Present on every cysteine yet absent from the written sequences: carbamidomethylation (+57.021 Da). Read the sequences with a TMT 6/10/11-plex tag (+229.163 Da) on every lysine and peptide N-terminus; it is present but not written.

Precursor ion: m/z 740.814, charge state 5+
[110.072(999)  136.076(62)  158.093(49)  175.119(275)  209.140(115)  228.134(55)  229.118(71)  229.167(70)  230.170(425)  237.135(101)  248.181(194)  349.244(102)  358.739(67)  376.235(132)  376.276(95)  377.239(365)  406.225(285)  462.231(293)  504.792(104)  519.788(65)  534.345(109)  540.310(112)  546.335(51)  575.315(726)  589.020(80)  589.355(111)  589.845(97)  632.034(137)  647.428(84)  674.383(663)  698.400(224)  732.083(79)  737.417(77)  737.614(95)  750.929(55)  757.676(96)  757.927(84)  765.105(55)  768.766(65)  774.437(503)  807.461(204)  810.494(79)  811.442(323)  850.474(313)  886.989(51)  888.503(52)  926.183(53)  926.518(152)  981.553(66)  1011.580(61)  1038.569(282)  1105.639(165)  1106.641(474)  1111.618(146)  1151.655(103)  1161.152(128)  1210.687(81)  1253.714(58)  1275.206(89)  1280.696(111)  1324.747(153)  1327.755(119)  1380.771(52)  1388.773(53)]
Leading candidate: KEYEAVTKQEQAEVVELGGLHVIGTER (confidence 99%)
Modified residues: only the fixed ones; Monoisotopic mass: 3699.0452 Da; Cleavages seen: 21 of 26; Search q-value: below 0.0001; Protein: Protein translocase subunit SecA (secA, Q55357); Residues: 640-666; Protein's organism: Synechococcus elongatus; Observed mass: 3699.034 Da; Stretches of unproven order: K1-E2, Y3-E4, T7-K8, G24-E26
Labelled peaks: {"110.07": "imm(H)", "575.32": "y(5)", "674.38": "y(6)", "774.44": "b(14)+++", "230.17": "whole tag", "811.44": "y(7)", "850.47": "b(16)+++", "462.23": "y(4)", "406.23": "y(7)++", "1038.57": "y(10)", "175.12": "y(1)", "698.40": "b(12)+++", "807.46": "b(15)+++", "926.52": "b(19)+++ 13C", "1111.62": "b(13)++", "632.03": "b(10)+++", "1161.15": "b(14)++", "209.14": "HV-CO internal", "540.31": "b(5)++", "589.36": "b(9)+++ 13C", "1280.70": "y(12)", "504.79": "b(4)++", "1151.66": "y(11)", "237.14": "HV internal", "589.85": "b(6)++", "737.61": "parent-NH3^5 13C", "1275.21": "b(16)++", "1210.69": "b(15)++", "589.02": "b(9)+++", "737.42": "parent-NH3^5", "229.12": "EV internal", "358.74": "b(2)++", "981.55": "y(9)", "519.79": "y(10)++", "136.08": "imm(Y)", "1011.58": "b(11)++", "228.13": "LGG internal", "926.18": "b(19)+++", "1388.77": "b(19)++", "546.34": "b(8)+++", "158.09": "y(1)-NH3"}

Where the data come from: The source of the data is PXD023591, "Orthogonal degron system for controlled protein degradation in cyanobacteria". Origin (species): Synechococcus elongatus PCC 7942 = FACHB-805. Sample details: strain: PCC 7942; method: TMT labelling, nanoLC-MS/MS Q Exactive HF-X, HCD DDA; mixed conditions: uninduced, 2 h induced, 4 h induced degron system (3 replicates each). The peptides come from proteins digested with trypsin.